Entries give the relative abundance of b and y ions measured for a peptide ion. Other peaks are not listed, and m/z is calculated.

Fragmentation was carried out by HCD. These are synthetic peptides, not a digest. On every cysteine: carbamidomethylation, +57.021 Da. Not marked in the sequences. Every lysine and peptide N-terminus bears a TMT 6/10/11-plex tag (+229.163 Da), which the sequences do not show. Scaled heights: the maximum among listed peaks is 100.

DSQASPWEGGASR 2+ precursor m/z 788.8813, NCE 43
175.1190 63 y1
262.1510 10 y2
333.1881 7 y3
345.1971 90 b1
390.2096 9 y4
430.2065 12 y8^2+
432.2292 41 b2
447.2310 100 y5
560.2878 92 b3
576.2736 11 y6
631.3249 73 b4
718.3569 78 b5
762.3529 6 y7
859.4057 38 y8
946.4377 21 y9
1001.4890 8 b7
1017.4749 19 y10
1130.5316 3 b8
1145.5334 4 y11
1232.5654 39 y12
1402.6437 4 b12

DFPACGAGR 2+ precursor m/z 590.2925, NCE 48
175.1190 39 y1
232.1404 6 y2
303.1775 5 y3
345.1971 100 b1
360.1990 13 y4
492.2656 78 b2
520.2296 8 y5
589.3184 14 b3
591.2668 6 y6
660.3555 18 b4
688.3195 19 y7
820.3861 5 b5
835.3879 33 y8
877.4075 4 b6

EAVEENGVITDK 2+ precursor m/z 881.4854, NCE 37
359.2128 49 b1
376.2757 100 y1
430.2499 61 b2
491.3027 18 y2
529.3184 42 b3
592.3503 40 y3
658.3609 40 b4
705.4344 31 y4
787.4035 26 b5
804.5028 6 y5
861.5243 17 y6
901.4465 19 b6
958.4679 37 b7
975.5672 15 y7
1057.5364 33 b8
1104.6099 11 y8
1170.6204 13 b9
1233.6525 14 y9
1271.6681 4 b10
1332.7208 5 y10
1386.6949 16 b11
1403.7579 8 y11

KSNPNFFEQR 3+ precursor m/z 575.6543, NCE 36
175.1190 98 y1
294.2177 12 b1^2+
303.1775 78 y2
337.7337 16 b2^2+
394.7552 63 b3^2+
432.2201 12 y3
443.2816 13 b4^2+
500.3030 100 b5^2+
573.8372 75 b6^2+
579.2885 19 y4
647.3714 31 b7^2+
711.8927 43 b8^2+
726.3569 33 y5
775.9220 28 b9^2+
788.5031 21 b3
840.3999 21 y6
937.4526 73 y7
1051.4956 15 y8
1138.5276 25 y9

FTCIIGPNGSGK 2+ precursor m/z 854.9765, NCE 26
376.2757 50 y1
751.4010 33 b4
788.4464 17 y6
845.4678 100 y7
864.4851 50 b5
921.5065 17 b6
958.5519 33 y8
1332.7144 17 y11

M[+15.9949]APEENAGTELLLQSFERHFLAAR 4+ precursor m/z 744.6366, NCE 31
175.1190 4 y1
317.1932 1 y3
377.2056 7 b1
430.2773 3 y4
435.7565 3 y7^2+
448.2427 49 b2
500.2778 1 y8^2+
529.9633 2 y13^3+
545.2955 2 b3
567.6580 2 y14^3+
577.3456 3 y5
610.6722 2 y15^3+
617.3280 11 y10^2+
644.3548 6 y16^3+
663.3619 5 y17^3+
674.3381 41 b4
681.3573 29 y11^2+
687.0410 4 y18^3+
714.4045 3 y6
737.8993 54 y12^2+
794.4413 62 y13^2+
803.3807 37 b5
850.9834 53 y14^2+
870.5057 2 y7
915.5047 48 y15^2+
917.4236 23 b6
966.0285 29 y16^2+
988.4607 11 b7
994.5392 100 y17^2+
999.5483 2 y8
1030.0579 23 y18^2+
1045.4822 8 b8
1087.0792 15 y19^2+
1146.5299 2 b9
1151.6006 4 y20^2+
1275.5724 3 b10

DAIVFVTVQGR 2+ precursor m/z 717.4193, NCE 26
175.1190 27 y1
232.1404 8 y2
345.1971 63 b1
360.1990 9 y3
416.2343 57 b2
459.2674 7 y4
529.3184 100 b3
560.3151 23 y5
628.3867 73 b4
659.3835 23 y6
775.4551 42 b5
806.4519 64 y7
874.5236 45 b6
905.5203 82 y8
975.5712 30 b7
1018.6044 41 y9
1074.6396 8 b8
1089.6415 57 y10
1202.6982 5 b9
1259.7197 10 b10